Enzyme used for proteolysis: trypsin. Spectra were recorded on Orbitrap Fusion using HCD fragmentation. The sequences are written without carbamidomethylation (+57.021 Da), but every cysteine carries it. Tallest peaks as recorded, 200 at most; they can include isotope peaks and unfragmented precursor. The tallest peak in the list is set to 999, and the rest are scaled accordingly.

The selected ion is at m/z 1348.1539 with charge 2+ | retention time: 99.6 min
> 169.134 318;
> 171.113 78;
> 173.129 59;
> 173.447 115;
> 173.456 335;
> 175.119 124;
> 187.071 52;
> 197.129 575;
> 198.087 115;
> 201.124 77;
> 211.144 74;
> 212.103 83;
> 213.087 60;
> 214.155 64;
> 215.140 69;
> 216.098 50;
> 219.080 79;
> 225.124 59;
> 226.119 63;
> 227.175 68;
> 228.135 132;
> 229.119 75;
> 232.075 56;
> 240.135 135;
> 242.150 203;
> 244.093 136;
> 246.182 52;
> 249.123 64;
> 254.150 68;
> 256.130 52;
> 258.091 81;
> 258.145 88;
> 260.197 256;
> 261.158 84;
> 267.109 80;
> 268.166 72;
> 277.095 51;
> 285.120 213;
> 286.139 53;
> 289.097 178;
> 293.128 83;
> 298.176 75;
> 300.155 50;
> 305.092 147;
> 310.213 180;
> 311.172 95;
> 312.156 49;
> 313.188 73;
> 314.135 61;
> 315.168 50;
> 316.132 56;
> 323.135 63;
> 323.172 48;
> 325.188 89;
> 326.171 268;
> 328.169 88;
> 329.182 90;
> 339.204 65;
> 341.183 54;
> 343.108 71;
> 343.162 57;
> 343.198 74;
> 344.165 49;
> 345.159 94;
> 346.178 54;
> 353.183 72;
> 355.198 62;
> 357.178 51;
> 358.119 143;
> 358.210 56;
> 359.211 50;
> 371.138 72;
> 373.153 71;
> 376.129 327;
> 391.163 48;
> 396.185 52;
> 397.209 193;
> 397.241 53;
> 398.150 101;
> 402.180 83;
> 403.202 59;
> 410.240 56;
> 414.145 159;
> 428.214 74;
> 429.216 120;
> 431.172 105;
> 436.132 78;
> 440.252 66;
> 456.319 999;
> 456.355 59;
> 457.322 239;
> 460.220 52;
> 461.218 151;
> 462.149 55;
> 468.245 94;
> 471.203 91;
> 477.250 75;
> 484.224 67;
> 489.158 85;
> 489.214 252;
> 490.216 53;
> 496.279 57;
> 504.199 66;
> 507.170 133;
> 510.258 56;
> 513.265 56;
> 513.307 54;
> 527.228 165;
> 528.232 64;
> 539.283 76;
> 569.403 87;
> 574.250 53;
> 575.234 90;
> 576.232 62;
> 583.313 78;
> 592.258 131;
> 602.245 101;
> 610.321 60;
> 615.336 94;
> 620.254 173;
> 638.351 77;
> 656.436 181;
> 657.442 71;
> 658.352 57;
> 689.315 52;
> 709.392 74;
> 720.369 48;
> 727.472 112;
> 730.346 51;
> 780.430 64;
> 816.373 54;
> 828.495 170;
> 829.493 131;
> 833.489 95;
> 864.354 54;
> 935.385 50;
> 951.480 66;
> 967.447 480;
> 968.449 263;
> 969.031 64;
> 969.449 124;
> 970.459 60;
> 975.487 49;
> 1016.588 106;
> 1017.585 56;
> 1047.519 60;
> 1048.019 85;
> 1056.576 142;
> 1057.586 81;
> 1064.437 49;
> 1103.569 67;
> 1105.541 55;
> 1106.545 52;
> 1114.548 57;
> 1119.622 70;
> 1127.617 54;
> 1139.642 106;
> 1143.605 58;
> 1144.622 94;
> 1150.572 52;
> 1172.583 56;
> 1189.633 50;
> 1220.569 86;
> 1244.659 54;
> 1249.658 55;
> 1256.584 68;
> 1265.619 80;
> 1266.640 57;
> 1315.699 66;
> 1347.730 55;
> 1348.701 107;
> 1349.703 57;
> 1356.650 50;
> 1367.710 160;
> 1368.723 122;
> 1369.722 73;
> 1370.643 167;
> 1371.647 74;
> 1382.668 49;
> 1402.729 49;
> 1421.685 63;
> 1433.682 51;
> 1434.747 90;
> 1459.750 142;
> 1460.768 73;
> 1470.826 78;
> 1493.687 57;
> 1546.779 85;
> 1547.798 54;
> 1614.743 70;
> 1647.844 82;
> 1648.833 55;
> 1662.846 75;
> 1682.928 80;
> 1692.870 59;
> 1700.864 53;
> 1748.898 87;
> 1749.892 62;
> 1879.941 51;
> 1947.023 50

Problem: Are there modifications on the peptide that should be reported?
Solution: No, nothing to report.

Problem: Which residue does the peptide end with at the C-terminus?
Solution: Residue: lysine (K).

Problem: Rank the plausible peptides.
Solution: MSGCALPVMTTSGSGNQGMTASLPVIK, probability 99%

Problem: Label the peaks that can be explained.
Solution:
219.080 → b2
258.091 → b3-H2O
260.197 → y2
289.097 → internal-GCA
298.176 → internal-SLP
305.092 → internal-SGC
310.213 → internal-LPV
328.169 → internal-PVM
345.159 → internal-CAL
376.129 → internal-SGCA
391.163 → internal-MTAS
402.180 → internal-GCAL
429.216 → internal-PVMT
431.172 → internal-NQGM
436.132 → b4
456.319 → y4
457.322 → y4 isotope
489.158 → b5-H2O
507.170 → b5
569.403 → y5
592.258 → a6
602.245 → b6-H2O
620.254 → b6
656.436 → y6
657.442 → y6 isotope
658.352 → y13^2+
727.472 → y7
816.373 → b8
1016.588 → y10
1017.585 → y10 isotope
1127.617 → y11-NH3
1315.699 → y13
1402.729 → y14
1459.750 → y15
1546.779 → y16
1647.844 → y17
1748.898 → y18
1749.892 → y18 isotope
1879.941 → y19

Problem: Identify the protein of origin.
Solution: UPF0597 protein FN1147 (FN1147, Q8REF9), residues 254 to 280; it is shared, with other genes numbering 1.

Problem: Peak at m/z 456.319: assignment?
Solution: The signal at m/z 456.319 is annotated y4: the last 4 residues (PVIK), charge 1+.

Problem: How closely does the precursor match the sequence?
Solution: Computed m/z 1348.1497, giving +3.1 ppm error.